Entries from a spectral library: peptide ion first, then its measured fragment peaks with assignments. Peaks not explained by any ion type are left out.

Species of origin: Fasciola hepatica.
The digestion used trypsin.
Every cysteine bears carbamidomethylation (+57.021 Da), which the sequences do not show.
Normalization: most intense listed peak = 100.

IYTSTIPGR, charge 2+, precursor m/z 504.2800
	1007.5552 = 51 parent
	894.4676 = 4 y(8)
	876.4546 = 19 y(8)-H2O
	731.4043 = 4 y(7)
	713.3972 = 10 y(7)-H2O
	679.3692 = 6 b(6)
	661.3585 = 8 b(6)-H2O
	630.3592 = 81 y(6)
	566.2851 = 4 b(5)
	548.2734 = 9 b(5)-H2O
	543.3284 = 39 y(5)
	447.2227 = 9 b(4)-H2O
	442.2787 = 26 y(4)
	378.2030 = 21 b(3)
	329.1943 = 58 y(3)
	312.1707 = 11 y(3)-NH3
	277.1535 = 67 b(2)
	265.1168 = 5 int. YT
	249.1601 = 100 a(2)
	136.0755 = 22 immonium Y
How sure: secure, 99%

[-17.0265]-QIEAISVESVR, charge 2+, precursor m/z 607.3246
	860.4825 = 12 y(8)
	843.4692 = 7 y(8)-NH3
	789.4516 = 11 y(7)
	676.3679 = 100 y(6)
	625.3198 = 9 b(6)
	589.3345 = 16 y(5)
	538.2838 = 15 b(5)
	490.2713 = 10 y(4)
	425.2026 = 37 b(4)
	361.2211 = 4 y(3)
	354.1604 = 18 b(3)
	225.1216 = 5 b(2)
How sure: secure, 99%

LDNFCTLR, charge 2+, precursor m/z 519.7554
	1038.4991 = 100 parent
	925.4291 = 83 y(7)
	908.3947 = 43 y(7)-NH3
	810.3851 = 75 y(6)
	696.3428 = 47 y(5)
	510.7486 = 10 parent-H2O^2
	389.2459 = 20 y(3)
	343.1618 = 20 b(3)
	288.1992 = 10 y(2)
	229.1136 = 19 b(2)
	201.1177 = 17 a(2)
	175.1155 = 10 y(1)
How sure: secure, 99%